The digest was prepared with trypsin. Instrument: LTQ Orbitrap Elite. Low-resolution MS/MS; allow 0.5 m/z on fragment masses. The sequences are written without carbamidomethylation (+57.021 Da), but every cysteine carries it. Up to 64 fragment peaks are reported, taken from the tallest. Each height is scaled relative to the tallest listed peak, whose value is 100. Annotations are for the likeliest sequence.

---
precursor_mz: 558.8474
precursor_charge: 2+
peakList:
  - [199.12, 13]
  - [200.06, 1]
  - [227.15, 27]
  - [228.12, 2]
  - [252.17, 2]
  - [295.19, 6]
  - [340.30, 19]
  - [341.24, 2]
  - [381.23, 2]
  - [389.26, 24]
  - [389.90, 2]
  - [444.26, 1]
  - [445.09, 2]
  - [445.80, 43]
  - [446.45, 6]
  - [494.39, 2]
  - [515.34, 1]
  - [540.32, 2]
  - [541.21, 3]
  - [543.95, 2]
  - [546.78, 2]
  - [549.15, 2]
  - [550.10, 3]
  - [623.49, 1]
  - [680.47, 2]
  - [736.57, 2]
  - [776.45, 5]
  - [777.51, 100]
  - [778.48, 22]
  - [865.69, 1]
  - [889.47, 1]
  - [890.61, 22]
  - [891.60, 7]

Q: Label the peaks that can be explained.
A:
  199.12 a2
  227.15 b2
  340.30 b3
  381.23 y3
  389.26 y6 2+
  445.80 y7 2+
  494.39 y4
  550.10 precursor-H2O 2+
  623.49 b5
  680.47 y5
  736.57 b6
  777.51 y6
  778.48 y6 iso1
  890.61 y7
  891.60 y7 iso1

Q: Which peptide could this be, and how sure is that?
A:
* LLLPWLEAR(+6.02), probability 99%

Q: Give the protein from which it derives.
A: Clathrin heavy chain 1 (CLTC, Q00610), residues 857 to 865.